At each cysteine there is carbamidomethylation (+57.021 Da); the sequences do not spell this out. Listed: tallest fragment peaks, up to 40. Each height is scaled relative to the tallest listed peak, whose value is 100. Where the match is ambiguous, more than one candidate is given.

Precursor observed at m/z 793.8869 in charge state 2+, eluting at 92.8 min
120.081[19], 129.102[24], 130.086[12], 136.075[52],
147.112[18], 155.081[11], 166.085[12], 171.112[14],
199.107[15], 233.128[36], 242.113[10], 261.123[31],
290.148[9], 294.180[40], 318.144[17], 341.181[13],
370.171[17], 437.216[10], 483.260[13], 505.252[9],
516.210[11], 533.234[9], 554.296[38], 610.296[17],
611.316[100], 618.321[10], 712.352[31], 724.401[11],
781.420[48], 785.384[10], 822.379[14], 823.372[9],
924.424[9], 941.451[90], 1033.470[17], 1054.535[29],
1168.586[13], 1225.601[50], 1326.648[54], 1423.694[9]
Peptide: YPTGNICGIGPYFK
How sure: very strong, 99%
Mods: only the fixed ones
Theoretical neutral mass: 1585.7599 Da
Precursor mass error: -0.4 ppm
Explained intensity: 86%
Backbone bonds with an ion: 12 of 13
Fragment matches:
120.081: imm F
129.102: y1-H2O
130.086: y1-NH3
136.075: imm Y
147.112: y1
155.081: GP internal
171.112: GI internal
199.107: PT internal
233.128: a2
261.123: b2
294.180: y2
318.144: GPY internal
370.171: PTGN internal
516.210: b5-NH3
533.234: b5
554.296: y4
611.316: y5
712.352: y13++
724.401: y6
781.420: y7
924.424: y8-NH3
941.451: y8
1033.470: b10
1054.535: y9
1168.586: y10
1225.601: y11
1326.648: y12
1423.694: y13

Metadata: Taxon: Mytilus edulis. Recorded for this sample: material: digestive gland mitochondria; extract: phosphoprotein enrichment; treatment: hypoxia-reoxygenation (10 min anoxia, 15 min reoxygenation). Protease: trypsin. Source instrument: Q Exactive.